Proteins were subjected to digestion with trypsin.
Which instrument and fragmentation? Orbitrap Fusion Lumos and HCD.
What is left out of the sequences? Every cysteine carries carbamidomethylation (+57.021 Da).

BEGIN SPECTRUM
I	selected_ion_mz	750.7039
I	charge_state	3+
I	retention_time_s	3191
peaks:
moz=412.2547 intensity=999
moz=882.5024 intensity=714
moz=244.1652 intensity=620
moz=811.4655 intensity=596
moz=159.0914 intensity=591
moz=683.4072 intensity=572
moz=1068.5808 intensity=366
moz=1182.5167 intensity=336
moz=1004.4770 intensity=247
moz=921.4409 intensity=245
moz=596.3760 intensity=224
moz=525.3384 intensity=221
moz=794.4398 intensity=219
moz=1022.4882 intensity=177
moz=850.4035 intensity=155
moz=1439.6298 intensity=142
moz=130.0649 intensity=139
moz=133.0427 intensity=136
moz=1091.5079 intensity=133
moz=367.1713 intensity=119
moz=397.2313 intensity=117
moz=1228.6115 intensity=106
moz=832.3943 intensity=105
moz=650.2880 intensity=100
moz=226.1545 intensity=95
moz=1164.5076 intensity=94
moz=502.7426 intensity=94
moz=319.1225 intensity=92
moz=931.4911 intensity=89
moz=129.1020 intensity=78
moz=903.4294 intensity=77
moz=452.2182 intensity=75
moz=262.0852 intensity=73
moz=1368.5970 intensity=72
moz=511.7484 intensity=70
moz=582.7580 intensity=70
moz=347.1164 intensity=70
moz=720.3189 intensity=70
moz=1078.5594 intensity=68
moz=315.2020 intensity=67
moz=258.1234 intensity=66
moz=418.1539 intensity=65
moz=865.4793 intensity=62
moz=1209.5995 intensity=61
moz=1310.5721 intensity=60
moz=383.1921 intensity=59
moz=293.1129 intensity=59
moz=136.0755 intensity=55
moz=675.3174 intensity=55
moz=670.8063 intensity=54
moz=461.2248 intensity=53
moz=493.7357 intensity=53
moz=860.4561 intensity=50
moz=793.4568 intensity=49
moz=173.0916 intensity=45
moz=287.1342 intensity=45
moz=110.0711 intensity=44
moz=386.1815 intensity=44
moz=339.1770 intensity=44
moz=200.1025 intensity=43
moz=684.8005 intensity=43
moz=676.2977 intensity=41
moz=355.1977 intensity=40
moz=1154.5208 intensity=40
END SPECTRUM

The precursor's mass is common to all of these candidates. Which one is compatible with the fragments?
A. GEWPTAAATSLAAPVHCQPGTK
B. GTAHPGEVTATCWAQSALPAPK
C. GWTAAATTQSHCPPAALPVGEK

The peptide is GTAHPGEVTATCWAQSALPAPK (B).

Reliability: firm, 99%
Annotated peaks: 110.0711 is imm(H) | 129.1020 is y1-H2O | 133.0427 is imm(C(cam)) | 159.0914 is imm(W) | 173.0916 is int TA | 200.1025 is int AQ | 226.1545 is y2-H2O | 244.1652 is y2 | 258.1234 is int WA | 262.0852 is int TC | 287.1342 is int AQS | 315.2020 is y3 | 319.1225 is int CW-CO | 339.1770 is a4 | 347.1164 is int CW | 367.1713 is b4 | 383.1921 is int PGEV | 386.1815 is int WAQ | 397.2313 is y8-H2O(2+) | 412.2547 is y4 | 418.1539 is int CWA | 452.2182 is b10-H2O(2+) | 461.2248 is b10(2+) | 502.7426 is b11-H2O(2+) | 511.7484 is b11(2+) | 525.3384 is y5 | 582.7580 is b12-H2O(2+) | 596.3760 is y6 | 650.2880 is b7 | 683.4072 is y7 | 684.8005 is b13(2+) | 720.3189 is b14(2+) | 793.4568 is y8-H2O | 794.4398 is y8-NH3 | 811.4655 is y8 | 832.3943 is b9-H2O | 850.4035 is b9 | 865.4793 is y9-NH3 | 882.5024 is y9 | 903.4294 is b10-H2O | 921.4409 is b10 | 1004.4770 is b11-H2O | 1022.4882 is b11 | 1068.5808 is y10 | 1154.5208 is a12 | 1164.5076 is b12-H2O | 1182.5167 is b12 | 1228.6115 is y11 | 1368.5970 is b13 | 1439.6298 is b14